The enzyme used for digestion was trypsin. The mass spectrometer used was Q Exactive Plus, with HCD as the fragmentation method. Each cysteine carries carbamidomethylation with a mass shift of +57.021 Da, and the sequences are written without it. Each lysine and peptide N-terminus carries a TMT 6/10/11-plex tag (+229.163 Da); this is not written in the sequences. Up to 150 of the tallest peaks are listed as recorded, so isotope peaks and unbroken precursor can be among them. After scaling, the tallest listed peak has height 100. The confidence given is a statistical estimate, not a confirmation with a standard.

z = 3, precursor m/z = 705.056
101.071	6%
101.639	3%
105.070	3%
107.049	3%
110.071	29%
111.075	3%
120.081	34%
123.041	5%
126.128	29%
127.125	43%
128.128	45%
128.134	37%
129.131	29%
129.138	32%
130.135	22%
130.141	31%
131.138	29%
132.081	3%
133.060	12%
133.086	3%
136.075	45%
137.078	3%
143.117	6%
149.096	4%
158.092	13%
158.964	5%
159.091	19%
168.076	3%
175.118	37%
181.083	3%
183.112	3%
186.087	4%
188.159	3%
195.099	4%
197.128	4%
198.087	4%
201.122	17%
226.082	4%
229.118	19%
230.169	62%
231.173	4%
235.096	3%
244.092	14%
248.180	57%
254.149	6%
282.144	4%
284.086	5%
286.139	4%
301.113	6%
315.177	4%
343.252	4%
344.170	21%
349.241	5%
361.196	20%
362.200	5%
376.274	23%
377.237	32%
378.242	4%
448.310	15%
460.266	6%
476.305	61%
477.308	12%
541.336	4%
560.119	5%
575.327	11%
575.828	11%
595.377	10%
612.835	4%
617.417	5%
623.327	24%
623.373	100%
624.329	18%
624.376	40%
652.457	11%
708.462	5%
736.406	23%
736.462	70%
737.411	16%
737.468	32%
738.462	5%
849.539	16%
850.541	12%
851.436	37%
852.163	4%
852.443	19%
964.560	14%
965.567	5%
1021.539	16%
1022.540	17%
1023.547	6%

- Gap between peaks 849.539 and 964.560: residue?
  The step is 115.021; aspartate (D) has residue mass 115.027 and matches it.

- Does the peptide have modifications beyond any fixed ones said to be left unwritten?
  The answer is no.

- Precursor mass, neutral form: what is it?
  Evaluating 3 × (m/z − 1.00728) gives 2112.146 Da.

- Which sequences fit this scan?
  FVFLLDQGLDIYVWR
ID confidence: 0.99
Lower-ranked matches: none

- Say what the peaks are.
  101.071 [immonium Q], 120.081 [immonium F], 126.128 [reporter ion], 127.125 [reporter ion], 128.128 [reporter ion], 128.134 [reporter ion], 129.131 [reporter ion], 129.138 [reporter ion], 130.135 [reporter ion], 130.141 [reporter ion], 131.138 [reporter ion], 136.075 [immonium Y], 137.078 [immonium Y 13C], 158.092 [y1-NH3+], 159.091 [immonium W], 175.118 [y1+], 186.087 [internal-QG], 201.122 [internal-LD-CO], 229.118 [internal-LD], 230.169 [cleaved tag], 231.173 [cleaved tag 13C], 244.092 [internal-DQ], 286.139 [internal-GLD], 301.113 [internal-DQG], 344.170 [y2-NH3+], 349.241 [a1+], 361.196 [y2+], 362.200 [y2+ 13C], 377.237 [b1+], 378.242 [b1+ 13C], 448.310 [a2+], 460.266 [y3+], 476.305 [b2+], 477.308 [b2+ 13C], 595.377 [a3+], 623.327 [y4+], 623.373 [b3+], 624.329 [y4+ 13C], 624.376 [b3+ 13C], 708.462 [a4+], 736.406 [y5+], 736.462 [b4+], 737.411 [y5+ 13C], 737.468 [b4+ 13C], 849.539 [b5+], 850.541 [b5+ 13C], 851.436 [y6+], 852.443 [y6+ 13C], 964.560 [b6+], 965.567 [b6+ 13C], 1021.539 [y8+], 1022.540 [y8+ 13C], 1023.547 [y8+ 13C2]

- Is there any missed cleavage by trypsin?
  Missed sites: 0.

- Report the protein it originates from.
  Protein flightless-1 homolog (Flii, Q9JJ28), residues 646 to 660.